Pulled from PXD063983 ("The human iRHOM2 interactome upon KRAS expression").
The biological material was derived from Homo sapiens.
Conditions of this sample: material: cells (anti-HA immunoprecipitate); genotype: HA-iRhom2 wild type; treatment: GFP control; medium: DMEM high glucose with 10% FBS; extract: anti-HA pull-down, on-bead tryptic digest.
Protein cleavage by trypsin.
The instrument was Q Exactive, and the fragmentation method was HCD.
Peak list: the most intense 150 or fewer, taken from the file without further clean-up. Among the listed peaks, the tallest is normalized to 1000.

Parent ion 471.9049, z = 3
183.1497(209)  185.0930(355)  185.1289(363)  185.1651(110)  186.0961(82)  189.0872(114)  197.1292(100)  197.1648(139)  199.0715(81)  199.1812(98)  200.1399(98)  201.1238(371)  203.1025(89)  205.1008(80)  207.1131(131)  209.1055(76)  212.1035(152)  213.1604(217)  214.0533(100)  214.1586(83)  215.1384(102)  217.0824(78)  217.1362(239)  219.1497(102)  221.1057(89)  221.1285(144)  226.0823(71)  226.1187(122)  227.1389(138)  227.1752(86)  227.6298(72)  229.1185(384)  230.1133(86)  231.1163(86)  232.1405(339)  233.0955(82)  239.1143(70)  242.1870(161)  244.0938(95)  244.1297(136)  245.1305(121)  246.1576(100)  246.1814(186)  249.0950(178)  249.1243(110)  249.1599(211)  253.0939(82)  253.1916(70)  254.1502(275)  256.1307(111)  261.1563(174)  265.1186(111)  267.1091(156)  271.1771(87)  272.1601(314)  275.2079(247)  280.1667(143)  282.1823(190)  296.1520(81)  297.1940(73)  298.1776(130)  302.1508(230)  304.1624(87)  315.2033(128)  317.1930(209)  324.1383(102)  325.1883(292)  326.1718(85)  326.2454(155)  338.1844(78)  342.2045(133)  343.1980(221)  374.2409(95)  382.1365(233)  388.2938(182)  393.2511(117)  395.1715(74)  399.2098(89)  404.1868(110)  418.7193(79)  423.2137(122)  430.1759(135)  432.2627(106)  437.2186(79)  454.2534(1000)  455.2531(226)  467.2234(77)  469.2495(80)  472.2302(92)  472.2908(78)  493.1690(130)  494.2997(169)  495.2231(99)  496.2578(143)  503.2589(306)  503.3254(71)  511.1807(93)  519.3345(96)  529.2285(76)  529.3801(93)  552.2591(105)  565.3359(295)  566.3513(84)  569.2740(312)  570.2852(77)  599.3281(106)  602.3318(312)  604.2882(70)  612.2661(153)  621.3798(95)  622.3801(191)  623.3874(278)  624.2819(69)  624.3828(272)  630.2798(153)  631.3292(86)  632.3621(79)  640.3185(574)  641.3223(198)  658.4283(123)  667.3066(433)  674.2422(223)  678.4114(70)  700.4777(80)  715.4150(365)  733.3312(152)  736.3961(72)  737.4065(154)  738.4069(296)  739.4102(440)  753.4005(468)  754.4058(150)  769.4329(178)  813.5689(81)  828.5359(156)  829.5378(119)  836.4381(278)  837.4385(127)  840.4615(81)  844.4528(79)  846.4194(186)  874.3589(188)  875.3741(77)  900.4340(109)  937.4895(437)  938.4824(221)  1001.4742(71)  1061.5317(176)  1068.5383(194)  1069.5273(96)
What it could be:
  PAIMTM(+15.99)LADHAAR | 98%
Calculated monoisotopic mass: 1412.6904 Da
Backbone bonds with an ion: 9 of 12
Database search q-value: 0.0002
Species: Homo sapiens
Order not fixed by the main ion series: P1-I3, A12-R13
Annotation:
- 227.6298: y4^2
- 246.1576: y2
- 282.1823: b3
- 317.1930: y3
- 454.2534: y4
- 455.2531: y4 13C
- 496.2578: b5-H2O
- 552.2591: y5-NH3
- 569.2740: y5
- 640.3185: y6
- 641.3223: y6 13C
- 753.4005: y7
- 754.4058: y7 13C
- 836.4381: y8-CH4SO
- 837.4385: y8-CH4SO 13C
- 900.4340: y8
- 937.4895: y9-CH4SO
- 1001.4742: y9